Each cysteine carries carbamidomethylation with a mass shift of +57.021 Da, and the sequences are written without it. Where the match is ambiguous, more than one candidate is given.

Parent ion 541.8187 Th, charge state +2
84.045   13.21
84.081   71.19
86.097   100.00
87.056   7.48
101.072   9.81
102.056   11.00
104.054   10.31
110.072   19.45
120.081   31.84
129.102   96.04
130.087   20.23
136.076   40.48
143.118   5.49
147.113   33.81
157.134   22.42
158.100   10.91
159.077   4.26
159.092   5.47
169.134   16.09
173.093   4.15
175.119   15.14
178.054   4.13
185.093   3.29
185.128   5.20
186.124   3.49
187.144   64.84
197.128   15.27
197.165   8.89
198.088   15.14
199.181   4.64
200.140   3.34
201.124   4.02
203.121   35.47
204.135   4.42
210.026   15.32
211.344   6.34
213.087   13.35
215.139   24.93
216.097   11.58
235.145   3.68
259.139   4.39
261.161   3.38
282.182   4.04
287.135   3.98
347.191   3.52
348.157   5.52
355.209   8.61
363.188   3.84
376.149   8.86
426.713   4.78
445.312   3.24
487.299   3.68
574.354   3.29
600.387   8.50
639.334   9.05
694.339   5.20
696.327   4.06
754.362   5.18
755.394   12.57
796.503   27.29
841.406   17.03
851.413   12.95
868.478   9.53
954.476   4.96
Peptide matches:
  TIITDIAHAK - 90%
Elemental formula: C48H83N13O15
Theoretical neutral mass: 1081.6132 Da
Explained intensity: 48%
Cleavages seen: 3 of 9
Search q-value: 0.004
Precursor neutral mass: 1081.623 Da
Order not shown by the fragments: T1-I2, I3-A7, H8-A9
Explained peaks: immonium K-NH3 (84.081); immonium L/I (86.097); immonium H (110.072); y1-H2O+ (129.102); y1-NH3+ (130.087); y1+ (147.113); a2+ (187.144); b2-H2O+ (197.128); y2-H2O+ (200.140); y2-NH3+ (201.124); b2+ (215.139); y3+ (355.209); y8+ (868.478)

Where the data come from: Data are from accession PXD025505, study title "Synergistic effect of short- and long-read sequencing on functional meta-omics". Recorded for this sample: organism: human gut metagenome; material: feces; clinical group: healthy; extract: protein fraction from sequential DNA/RNA/protein extraction, in-gel tryptic digest. Proteins were proteolysed with trypsin. The instrument used was Q Exactive HF.